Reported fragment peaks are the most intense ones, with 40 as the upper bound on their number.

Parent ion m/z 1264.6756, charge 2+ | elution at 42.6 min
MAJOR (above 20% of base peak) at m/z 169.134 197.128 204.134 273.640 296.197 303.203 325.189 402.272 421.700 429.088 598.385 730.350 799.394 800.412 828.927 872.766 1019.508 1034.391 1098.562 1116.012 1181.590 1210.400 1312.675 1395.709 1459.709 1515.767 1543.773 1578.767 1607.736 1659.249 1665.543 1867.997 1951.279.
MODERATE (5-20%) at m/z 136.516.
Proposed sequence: DAIDRIDGLETLM[Oxidation]FPLNPVVVGK - 0.90
Modifications: oxidation on M13 | Formula: C113H186N28O35S | Calculated mass: 2527.3356 Da | Bond coverage: 6 of 22 | Protein match: Aldo/keto reductase (JK351_04475, A0A8T5CLV1) | Residues: 152-174 | Species: Haloferax volcanii | Precursor neutral mass: 2527.337 Da
Peak identities:
ion	m/z
b7	799.394
y3	303.203
PLN internal	325.189
PVV internal	296.197
y2	204.134
b11-H2O	1181.590
b12	1312.675
b13-CH4SO	1395.709
b13	1459.709
y4	402.272

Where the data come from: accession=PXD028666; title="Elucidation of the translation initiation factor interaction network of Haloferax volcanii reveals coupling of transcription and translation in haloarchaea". The specimen is from Haloferax volcanii. Recorded for this sample: material: cytoplasmic extract, nickel affinity eluate; extract: His6-tag co-affinity isolation, tryptic digest. Enzyme used for proteolysis: trypsin. Setup: LTQ Orbitrap Velos, HCD.